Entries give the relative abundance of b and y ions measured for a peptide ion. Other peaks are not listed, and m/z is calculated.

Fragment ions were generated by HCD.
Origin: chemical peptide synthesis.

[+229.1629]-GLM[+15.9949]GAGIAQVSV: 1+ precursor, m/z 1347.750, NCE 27
287.192	4	b1
400.276	11	b2
432.245	2	y4
547.311	26	b3
604.333	8	b4
675.370	32	b5
732.391	18	b6
845.475	76	b7
916.512	55	b8
948.482	5	y10
1044.571	67	b9
1143.639	100	b10
1230.671	33	b11

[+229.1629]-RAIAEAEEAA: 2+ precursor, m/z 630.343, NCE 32
161.092	7	y2
290.135	1	y3
385.740	8	b5²⁺
421.258	4	b6²⁺
485.780	24	b7²⁺
550.301	100	b8²⁺
570.393	2	b3
585.819	77	b9²⁺
641.430	2	b4
770.472	4	b5
841.509	3	b6
970.552	7	b7
1099.594	8	b8

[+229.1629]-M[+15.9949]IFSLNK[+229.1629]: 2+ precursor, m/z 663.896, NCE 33
376.276	57	y1
377.206	93	b1
490.319	74	y2
603.403	50	y3
637.358	30	b3
690.435	96	y4
724.390	17	b4
837.503	100	y5
950.587	61	y6

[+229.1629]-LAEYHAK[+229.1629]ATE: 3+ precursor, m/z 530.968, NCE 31
148.060	4	y1
249.108	4	y2
343.254	5	b1
414.291	7	b2
422.232	89	b5²⁺
443.253	37	y6²⁺
457.750	40	b6²⁺
524.785	52	y7²⁺
543.334	100	b3
624.825	5	y9²⁺
636.379	17	b7²⁺
671.898	5	b8²⁺
677.403	46	y4
706.397	93	b4
748.440	71	y5
885.499	6	y6

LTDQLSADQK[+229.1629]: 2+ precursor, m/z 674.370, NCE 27
215.139	12	b2
330.166	4	b3
376.276	23	y1
445.761	2	y6²⁺
458.225	33	b4
504.334	30	y2
509.790	6	y7²⁺
567.304	4	y8²⁺
571.309	20	b5
617.827	3	y9²⁺
619.361	37	y3
658.341	6	b6
690.398	39	y4
729.378	3	b7
777.430	100	y5
844.405	3	b8
890.514	24	y6
972.463	3	b9
1018.573	3	y7
1133.600	4	y8

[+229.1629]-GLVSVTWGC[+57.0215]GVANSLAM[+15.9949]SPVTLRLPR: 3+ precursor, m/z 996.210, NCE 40
175.119	39	y1
272.172	28	y2
287.192	30	b1
327.724	12	y5²⁺
385.256	16	y3
400.276	71	b2
476.309	40	y8²⁺
499.344	63	b3
519.825	13	y9²⁺
586.376	68	b4
685.445	79	b5
786.492	100	b6
951.610	21	y8
972.572	22	b7
1029.593	35	b8
1038.642	14	y9
1189.624	16	b9
1246.645	31	b10
1345.714	12	b11

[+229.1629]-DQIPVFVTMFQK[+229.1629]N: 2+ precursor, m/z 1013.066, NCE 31
345.197	19	b1
473.256	50	b2
490.319	9	y2
586.340	100	b3
618.377	7	y3
683.393	4	b4
765.446	9	y4
782.461	11	b5
896.486	7	y5
929.529	6	b6
947.039	8	b12²⁺
997.534	12	y6
1028.598	5	b7
1096.602	5	y7
1243.671	5	y8
1439.792	23	y10